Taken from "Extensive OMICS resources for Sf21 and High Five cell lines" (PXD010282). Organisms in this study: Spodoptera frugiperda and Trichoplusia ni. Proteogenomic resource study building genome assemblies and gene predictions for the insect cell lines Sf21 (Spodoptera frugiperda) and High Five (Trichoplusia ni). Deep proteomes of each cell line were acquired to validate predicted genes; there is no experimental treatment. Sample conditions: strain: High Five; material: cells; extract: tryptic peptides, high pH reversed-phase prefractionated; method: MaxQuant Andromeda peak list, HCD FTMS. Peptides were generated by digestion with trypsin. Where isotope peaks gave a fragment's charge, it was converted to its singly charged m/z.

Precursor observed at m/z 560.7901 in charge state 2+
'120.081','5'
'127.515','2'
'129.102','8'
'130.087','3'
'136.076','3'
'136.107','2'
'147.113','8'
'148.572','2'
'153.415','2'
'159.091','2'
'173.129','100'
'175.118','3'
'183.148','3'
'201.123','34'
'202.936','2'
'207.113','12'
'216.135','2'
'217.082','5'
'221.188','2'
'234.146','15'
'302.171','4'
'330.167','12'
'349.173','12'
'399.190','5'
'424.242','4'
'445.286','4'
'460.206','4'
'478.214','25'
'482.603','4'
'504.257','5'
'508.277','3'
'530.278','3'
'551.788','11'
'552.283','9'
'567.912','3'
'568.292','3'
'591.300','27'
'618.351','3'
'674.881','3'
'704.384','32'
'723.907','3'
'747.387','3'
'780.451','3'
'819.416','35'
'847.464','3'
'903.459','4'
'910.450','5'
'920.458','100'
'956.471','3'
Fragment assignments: 147.113 is y1 +K | 234.146 is y2 +S | 349.173 is y3 +D | 478.214 is y4 +E | 591.300 is y5 +I | 704.384 is y6 +L | 819.416 is y7 +D | 920.458 is y8 +T | 201.123 is b2 +SL | 302.171 is b3 +T | 530.278 is b5 +DL | 129.102 is y1-H2O | 130.087 is y1-NH3 | 216.135 is y2-H2O | 460.206 is y4-H2O | 399.190 is b4-H2O | 173.129 is a2 | 551.788 is p-H2O++ | 552.283 is p-NH3++ | 217.082 is internal TD | 330.167 is internal LTD
Best candidate: SLTDLIEDSK [99%]
PTMs: none | Calculated monoisotopic mass: 1119.5659 Da | Intensity explained: 83% | Species: Trichoplusia ni | Precursor neutral mass: 1119.566 Da | Order not shown by the fragments: S1-L2